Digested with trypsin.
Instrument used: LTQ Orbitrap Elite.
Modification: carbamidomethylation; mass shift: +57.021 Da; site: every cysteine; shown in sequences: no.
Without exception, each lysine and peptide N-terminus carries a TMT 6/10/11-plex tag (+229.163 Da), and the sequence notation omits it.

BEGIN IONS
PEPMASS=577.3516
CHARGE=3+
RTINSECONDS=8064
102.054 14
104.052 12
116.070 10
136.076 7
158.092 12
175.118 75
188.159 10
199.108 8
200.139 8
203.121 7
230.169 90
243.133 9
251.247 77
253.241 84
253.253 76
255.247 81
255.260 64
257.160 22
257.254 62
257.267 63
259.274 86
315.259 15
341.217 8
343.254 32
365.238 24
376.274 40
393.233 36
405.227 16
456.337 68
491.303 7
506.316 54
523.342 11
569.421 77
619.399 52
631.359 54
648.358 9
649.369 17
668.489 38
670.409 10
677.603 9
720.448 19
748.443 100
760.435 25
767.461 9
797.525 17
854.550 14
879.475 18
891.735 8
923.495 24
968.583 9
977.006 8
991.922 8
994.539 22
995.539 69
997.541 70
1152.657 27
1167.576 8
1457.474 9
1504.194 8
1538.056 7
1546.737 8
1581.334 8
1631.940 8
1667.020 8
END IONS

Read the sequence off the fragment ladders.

For precursor m/z 577.3516 and charge 3+: neutral mass 1729.033 Da.

y ladder as read from the C-terminus, with water plus a proton (19.018) as the base:
y1 376.274: +357.256 = K(+229.16)
y2 491.303: +115.029 = D
y4 649.369: +158.066 = a gap that may be A + S, or G + T (this step gives no order)
Delta (MH+ - last y): 1080.67 = an unassigned stretch

Here is the b series, read from the N-terminus and starting from a proton (1.007):
b1 343.254: +342.247 = L/I with the terminal +229.16
b2 456.337: +113.083 = L/I
b3 569.421: +113.084 = L/I
b4 668.489: +99.068 = V
b5 797.525: +129.036 = E
b6 854.550: +57.025 = G

From b 854.550, y 649.369 and the neutral mass: 227.13 = a gap that may be A + R, or L/I + N, or Q + V (this step gives no order)

The steps fix LLLVEG[227.13][158.066]DK, where a mass stands for residues that they leave open. Leu and Ile weigh the same, so both are written L.

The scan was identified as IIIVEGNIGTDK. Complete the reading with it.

NI weighs 227.127, for the gap of 227.13.
GT weighs 158.069, for the gap of 158.066.
The peptide's calculated mass is 1729.039 Da.

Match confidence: 99%
Marked peaks: 102.05 -> E immonium | 230.17 -> whole tag | 315.26 -> a1 | 343.25 -> b1 | 376.27 -> y1 | 456.34 -> b2 | 491.30 -> y2 | 569.42 -> b3 | 631.36 -> y4-H2O | 649.37 -> y4 | 668.49 -> b4 | 797.53 -> b5 | 854.55 -> b6